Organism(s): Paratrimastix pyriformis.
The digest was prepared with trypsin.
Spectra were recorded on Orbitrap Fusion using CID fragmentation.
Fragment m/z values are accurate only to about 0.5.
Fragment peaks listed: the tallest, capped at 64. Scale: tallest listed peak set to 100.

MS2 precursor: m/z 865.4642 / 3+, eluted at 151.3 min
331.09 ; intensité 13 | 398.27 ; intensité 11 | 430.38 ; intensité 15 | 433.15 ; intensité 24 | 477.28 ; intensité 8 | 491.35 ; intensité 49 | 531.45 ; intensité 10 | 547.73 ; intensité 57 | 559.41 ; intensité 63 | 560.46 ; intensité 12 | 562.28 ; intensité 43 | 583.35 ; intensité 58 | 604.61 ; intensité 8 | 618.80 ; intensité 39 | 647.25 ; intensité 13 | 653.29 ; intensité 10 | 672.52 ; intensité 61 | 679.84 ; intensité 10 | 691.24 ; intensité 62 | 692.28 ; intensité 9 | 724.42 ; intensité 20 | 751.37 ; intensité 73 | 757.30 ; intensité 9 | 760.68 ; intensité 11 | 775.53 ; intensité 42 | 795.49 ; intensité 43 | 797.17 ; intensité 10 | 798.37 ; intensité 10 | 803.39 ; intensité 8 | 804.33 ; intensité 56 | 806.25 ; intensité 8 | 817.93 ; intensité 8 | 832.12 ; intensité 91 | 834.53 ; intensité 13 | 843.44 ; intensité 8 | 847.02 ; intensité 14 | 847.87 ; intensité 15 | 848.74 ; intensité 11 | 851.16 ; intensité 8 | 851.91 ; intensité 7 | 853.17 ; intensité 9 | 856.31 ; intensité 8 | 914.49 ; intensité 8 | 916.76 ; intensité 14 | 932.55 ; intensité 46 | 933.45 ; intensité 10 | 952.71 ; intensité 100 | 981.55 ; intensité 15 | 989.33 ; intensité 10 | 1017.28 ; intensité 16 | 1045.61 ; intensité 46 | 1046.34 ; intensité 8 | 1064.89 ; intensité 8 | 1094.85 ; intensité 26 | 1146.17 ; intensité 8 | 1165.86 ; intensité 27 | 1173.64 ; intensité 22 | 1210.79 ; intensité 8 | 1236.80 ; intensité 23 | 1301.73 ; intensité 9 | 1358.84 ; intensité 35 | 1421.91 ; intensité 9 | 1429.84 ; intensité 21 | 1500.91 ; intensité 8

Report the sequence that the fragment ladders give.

The precursor ion (m/z 865.4642, charge 3+) has a neutral mass of 2593.371 Da.

y-ion ladder, read starting at the C-terminus, from H2O plus a proton (19.018):
y ion 433.15: +414.13 = a gap that fits G + K(+229.16) (order open)
y ion 562.28: +129.13 = E
y ion 691.24: +128.96 = E
y ion 804.33: +113.09 = L/I
y ion 932.55: +128.22 = Q
y ion 1045.61: +113.06 = L/I
y ion 1173.64: +128.03 = Q
y ion 1301.73: +128.09 = Q
y ion 1358.84: +57.11 = G
y ion 1429.84: +71.00 = A
y ion 1500.91: +71.07 = A
From the last y ion to the whole peptide (MH+): 1093.47 = a gap of unknown composition

b ions, from the N-terminus, starting at a proton (1.007):
b ion 653.29: +652.28 = a gap of unknown composition
b ion 724.42: +71.13 = A
b ion 795.49: +71.07 = A
b ion 981.55: +186.06 = W
b ion 1094.85: +113.30 = L/I
b ion 1165.86: +71.01 = A
b ion 1236.80: +70.94 = A
b ion 1421.91: +185.11 = a gap that fits A + N, or G + Q (order open)

So far the sequence reads {652.28}AAWLAAGQQLQLEE{414.13}, with masses in place of the unread parts. L is written for L/I.

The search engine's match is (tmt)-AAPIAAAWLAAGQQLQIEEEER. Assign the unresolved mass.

- (tmt)-AAPIA: calculated 652.411, observed 652.28
- EER: calculated 414.186, observed 414.13
The peptide's calculated mass is 2593.370 Da.

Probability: 0.99
Identified fragments:
- 433.15: y3
- 562.28: y4
- 691.24: y5
- 804.33: y6
- 932.55: y7
- 1045.61: y8
- 1173.64: y9
- 1301.73: y10
- 1358.84: y11
- 679.84: y11 2+
- 1429.84: y12
- 1500.91: y13
- 653.29: b5
- 724.42: b6
- 795.49: b7
- 981.55: b8
- 491.35: b8 2+
- 1094.85: b9
- 1165.86: b10
- 1236.80: b11
- 618.80: b11 2+
- 647.25: b12 2+
- 1421.91: b13
- 775.53: b14 2+
- 832.12: b15 2+
- 952.71: b17 2+
- 1017.28: b18 2+
- 1146.17: b20 2+
- 1210.79: b21 2+
- 914.49: y7-H2O
- 692.28: y5 iso1
- 933.45: y7 iso1